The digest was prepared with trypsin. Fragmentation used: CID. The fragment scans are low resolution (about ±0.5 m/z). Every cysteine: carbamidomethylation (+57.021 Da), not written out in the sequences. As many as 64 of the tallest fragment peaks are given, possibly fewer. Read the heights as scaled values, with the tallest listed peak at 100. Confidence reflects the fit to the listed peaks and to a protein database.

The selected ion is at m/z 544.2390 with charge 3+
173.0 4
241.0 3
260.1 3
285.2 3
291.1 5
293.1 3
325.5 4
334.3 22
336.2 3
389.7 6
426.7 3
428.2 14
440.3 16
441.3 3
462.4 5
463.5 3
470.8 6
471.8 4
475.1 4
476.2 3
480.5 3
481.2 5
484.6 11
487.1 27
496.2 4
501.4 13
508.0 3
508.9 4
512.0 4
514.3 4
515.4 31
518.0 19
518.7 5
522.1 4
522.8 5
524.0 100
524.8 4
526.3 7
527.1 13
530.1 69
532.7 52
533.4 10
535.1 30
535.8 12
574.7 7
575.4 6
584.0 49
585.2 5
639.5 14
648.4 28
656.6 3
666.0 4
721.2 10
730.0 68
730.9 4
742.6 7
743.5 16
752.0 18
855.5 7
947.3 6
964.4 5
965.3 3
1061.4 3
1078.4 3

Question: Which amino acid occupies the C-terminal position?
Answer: Lysine (K)

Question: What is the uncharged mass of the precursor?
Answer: Neutral mass = 3 × (m/z − 1.00728) = 1629.695 Da.

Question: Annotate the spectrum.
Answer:
173.0,b1
285.2,y2-H2O
334.3,y5++
336.2,b2
440.3,y3
441.3,y3 13C
487.1,y11+++
515.4,y8++
584.0,y9++
639.5,y10-H2O++
648.4,y10++
721.2,y11-H2O++ or y11-NH3++
730.0,y11++
964.4,b7
965.3,b7 13C
1078.4,b8

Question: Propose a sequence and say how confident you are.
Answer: [Carbamyl]-EYEHSCDNLHRK
P(correct): 85%
Other possibilities: nothing close

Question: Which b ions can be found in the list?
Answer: b1, b2, b7 and b8.

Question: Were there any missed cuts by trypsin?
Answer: It contains 1, located after R11.